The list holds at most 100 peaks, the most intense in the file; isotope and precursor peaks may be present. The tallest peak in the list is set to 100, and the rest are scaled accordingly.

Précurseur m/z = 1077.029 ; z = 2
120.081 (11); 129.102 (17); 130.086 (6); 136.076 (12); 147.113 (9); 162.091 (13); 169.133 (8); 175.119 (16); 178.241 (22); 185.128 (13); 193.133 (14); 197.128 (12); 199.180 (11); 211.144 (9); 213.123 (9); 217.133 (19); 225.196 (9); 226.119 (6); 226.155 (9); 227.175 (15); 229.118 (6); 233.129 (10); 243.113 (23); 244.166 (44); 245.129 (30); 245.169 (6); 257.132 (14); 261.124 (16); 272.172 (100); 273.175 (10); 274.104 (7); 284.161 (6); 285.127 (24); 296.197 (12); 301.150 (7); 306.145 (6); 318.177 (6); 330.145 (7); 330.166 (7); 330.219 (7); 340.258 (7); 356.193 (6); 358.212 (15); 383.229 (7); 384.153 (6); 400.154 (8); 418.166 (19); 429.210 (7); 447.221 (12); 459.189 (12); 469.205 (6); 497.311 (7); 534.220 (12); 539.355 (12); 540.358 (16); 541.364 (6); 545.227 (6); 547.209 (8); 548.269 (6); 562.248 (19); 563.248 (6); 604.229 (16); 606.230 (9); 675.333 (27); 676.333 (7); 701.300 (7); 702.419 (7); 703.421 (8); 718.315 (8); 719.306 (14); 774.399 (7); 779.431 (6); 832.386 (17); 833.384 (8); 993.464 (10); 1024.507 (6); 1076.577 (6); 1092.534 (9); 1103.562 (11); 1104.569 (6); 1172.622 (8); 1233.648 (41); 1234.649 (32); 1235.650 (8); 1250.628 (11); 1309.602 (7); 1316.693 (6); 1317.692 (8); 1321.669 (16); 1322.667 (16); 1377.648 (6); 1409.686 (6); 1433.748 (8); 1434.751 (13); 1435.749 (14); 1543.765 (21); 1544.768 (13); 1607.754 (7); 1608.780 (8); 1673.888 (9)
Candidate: (+42.01)-FASEGANIAFTDLVIDENGK [very likely, 85%]
Formula: C95H145N23O34 | Explained intensity: 31% | Backbone bonds with an ion: 12 of 19 | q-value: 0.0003 | Protein match: 3-oxoacyl-[acyl-carrier-protein] reductase (fabG, A0A2M8M3H7) | Measured neutral mass: 2152.043 Da
Peak assignments:
| m/z | ion |
|---|---|
| 120.081 | imm(F) |
| 129.102 | y1-H2O |
| 130.086 | y1-NH3 |
| 147.113 | y1 |
| 162.091 | a1 |
| 233.129 | a2 |
| 243.113 | b2-H2O |
| 261.124 | b2 |
| 274.104 | SEG internal |
| 301.150 | y3-NH3 |
| 318.177 | y3 |
| 330.145 | b3-H2O |
| 330.166 | TDL internal |
| 356.193 | GANI internal |
| 429.210 | y4-H2O |
| 447.221 | y4 |
| 459.189 | b4-H2O |
| 534.220 | b5 |
| 545.227 | y5-NH3 |
| 562.248 | y5 |
| 563.248 | y5+i |
| 675.333 | y6 |
| 676.333 | y6+i |
| 719.306 | b7 |
| 774.399 | y7 |
| 832.386 | b8 |
| 833.384 | b8+i |
| 1103.562 | y10 |
| 1104.569 | y10+i |
| 1250.628 | y11 |
| 1321.669 | y12 |
| 1322.667 | y12+i |
| 1434.751 | y13 |
| 1435.749 | y13+i |

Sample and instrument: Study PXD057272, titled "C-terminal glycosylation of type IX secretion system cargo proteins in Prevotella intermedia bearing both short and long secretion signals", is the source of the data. Source species: Prevotella intermedia ATCC 25611 = DSM 20706. Proteins were proteolysed with trypsin. Measurements were performed with Orbitrap Fusion Lumos as the instrument.